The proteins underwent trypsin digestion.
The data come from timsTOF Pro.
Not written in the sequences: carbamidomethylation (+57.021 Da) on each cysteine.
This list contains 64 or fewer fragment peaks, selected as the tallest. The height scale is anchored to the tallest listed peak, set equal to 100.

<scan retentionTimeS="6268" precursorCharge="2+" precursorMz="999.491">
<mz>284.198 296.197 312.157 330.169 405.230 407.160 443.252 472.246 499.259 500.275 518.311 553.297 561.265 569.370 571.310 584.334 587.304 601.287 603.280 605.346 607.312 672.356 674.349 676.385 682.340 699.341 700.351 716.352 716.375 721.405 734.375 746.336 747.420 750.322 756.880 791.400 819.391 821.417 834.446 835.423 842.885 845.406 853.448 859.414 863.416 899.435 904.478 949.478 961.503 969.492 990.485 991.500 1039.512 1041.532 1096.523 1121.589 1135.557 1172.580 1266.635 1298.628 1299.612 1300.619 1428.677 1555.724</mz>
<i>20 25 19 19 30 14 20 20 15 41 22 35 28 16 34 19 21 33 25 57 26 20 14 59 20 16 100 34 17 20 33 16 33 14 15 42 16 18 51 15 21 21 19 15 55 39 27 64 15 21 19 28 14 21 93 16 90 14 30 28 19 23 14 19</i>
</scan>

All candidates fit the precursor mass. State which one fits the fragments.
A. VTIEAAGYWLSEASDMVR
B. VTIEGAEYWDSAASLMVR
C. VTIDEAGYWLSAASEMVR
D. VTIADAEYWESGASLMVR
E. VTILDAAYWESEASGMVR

Answer: B
The matched b and y ions number 6 for A, 17 for B, 3 for C, 13 for D and 3 for E.

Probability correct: 0.99
Fragment assignments: b3-H2O at 296.197 | y3 at 405.230 | b4 at 443.252 | b5 at 500.275 | y4 at 518.311 | b6-H2O at 553.297 | b6 at 571.310 | y5 at 605.346 | a7 at 672.356 | y6 at 676.385 | b7-H2O at 682.340 | b7 at 700.351 | y7 at 747.420 | y8 at 834.446 | a8 at 835.423 | y15^2 at 842.885 | b8-H2O at 845.406 | b8 at 863.416 | y16^2 at 899.435 | y9 at 949.478 | precursor-H2O^2 at 990.485 | y10 at 1135.557 | y11 at 1298.628 | y14 at 1555.724